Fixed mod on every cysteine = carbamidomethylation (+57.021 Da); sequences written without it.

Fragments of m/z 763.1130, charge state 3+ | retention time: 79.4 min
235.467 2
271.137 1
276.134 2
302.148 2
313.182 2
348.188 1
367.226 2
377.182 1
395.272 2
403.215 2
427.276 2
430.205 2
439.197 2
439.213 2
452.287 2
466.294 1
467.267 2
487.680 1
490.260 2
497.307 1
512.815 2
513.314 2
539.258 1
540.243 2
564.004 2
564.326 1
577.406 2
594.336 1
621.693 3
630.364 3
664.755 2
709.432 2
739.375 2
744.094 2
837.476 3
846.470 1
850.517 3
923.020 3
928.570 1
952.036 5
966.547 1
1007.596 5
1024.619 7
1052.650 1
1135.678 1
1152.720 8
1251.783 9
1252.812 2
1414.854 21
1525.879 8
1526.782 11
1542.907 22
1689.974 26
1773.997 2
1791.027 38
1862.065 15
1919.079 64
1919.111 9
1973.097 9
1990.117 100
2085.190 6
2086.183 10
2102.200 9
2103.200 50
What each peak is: 276.134: internal FQ, 377.182: internal TFQ, 439.197: internal FQY, 497.307: b6, 512.815: y9^2+, 513.314: y9^2+ isotope, 540.243: internal TFQY, 630.364: y5, 923.020: y16-NH3^2+, 1007.596: y9-NH3, 1024.619: y9, 1152.720: y10, 1251.783: y11, 1414.854: y12, 1525.879: y13-NH3, 1542.907: y13, 1689.974: y14, 1773.997: y15-NH3, 1791.027: y15, 1862.065: y16, 1919.079: y17, 1973.097: y18-NH3, 1990.117: y18, 2085.190: y19-H2O, 2086.183: y19-NH3, 2103.200: y19
Candidate: ALLAGATFQYVKPLLAAEVRR (0.99)
Modified residues: none; Theoretical neutral mass: 2286.3212 Da; Share of listed intensity explained: 82%; Bond coverage: 12 of 20; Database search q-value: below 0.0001; Precursor neutral mass: 2286.317 Da; Order not shown by the fragments: A1-L2, P13-A16, A17-R21

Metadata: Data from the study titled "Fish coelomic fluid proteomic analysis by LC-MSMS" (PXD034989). Proteins were cut into peptides with trypsin. Spectra were acquired on timsTOF Pro.